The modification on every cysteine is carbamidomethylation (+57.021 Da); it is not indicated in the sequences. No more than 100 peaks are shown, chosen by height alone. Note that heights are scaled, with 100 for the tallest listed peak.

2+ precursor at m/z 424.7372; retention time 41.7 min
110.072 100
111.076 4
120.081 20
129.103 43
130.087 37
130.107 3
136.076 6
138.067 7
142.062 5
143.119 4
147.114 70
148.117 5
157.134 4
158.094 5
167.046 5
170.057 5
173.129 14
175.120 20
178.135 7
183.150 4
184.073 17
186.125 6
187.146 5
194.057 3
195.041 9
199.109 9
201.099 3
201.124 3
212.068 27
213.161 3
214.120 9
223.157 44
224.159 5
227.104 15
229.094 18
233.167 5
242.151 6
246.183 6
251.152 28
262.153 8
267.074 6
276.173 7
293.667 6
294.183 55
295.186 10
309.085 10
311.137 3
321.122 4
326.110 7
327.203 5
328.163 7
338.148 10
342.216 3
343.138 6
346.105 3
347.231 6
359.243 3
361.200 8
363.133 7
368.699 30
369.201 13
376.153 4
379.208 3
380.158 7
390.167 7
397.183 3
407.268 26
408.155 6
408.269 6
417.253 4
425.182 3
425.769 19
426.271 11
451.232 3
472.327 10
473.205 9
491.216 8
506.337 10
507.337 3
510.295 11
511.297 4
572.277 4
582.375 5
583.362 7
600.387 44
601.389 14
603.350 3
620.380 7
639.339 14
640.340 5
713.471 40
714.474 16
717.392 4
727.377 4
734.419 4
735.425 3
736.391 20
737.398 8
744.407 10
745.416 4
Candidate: NNNVLFK
How sure: 0.99
PTMs: none; Formula: C38H61N11O11; Precursor error: +5.5 ppm; Intensity explained: 33%; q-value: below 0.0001; Protein: Small ribosomal subunit protein mS23 (RSM25, Q5AQ57); Precursor neutral mass: 847.460 Da; Residues whose order the peaks leave open: none
Marked peaks: 120.08 imm. F, 129.10 y1-18, 130.09 y1-17, 130.11 y1-18 isotope, 147.11 y1, 148.12 y1 isotope, 201.10 a2, 212.07 b2-17, 229.09 b2, 276.17 y2-18, 294.18 y2, 295.19 y2 isotope, 326.11 b3-17, 327.20 NVL internal, 328.16 NNV internal, 343.14 b3, 407.27 y3, 408.27 y3 isotope, 506.34 y4, 507.34 y4 isotope, 603.35 y5-17, 620.38 y5, 717.39 y6-17, 734.42 y6, 735.43 y6 isotope
Probable co-eluting peptide: LPEYTVK, charge 2, m/z 425.24; its peaks: 246.18 y2, 347.23 y3, 510.30 y4, 639.34 y5, 736.39 y6

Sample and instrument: The origin of the sample is Candida albicans. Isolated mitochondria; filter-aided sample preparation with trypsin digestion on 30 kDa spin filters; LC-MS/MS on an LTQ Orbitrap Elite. Sample details: material: isolated mitochondria; extract: FASP trypsin digest. The digest was prepared with trypsin. Mass spectrometer LTQ Orbitrap Elite, fragmentation HCD.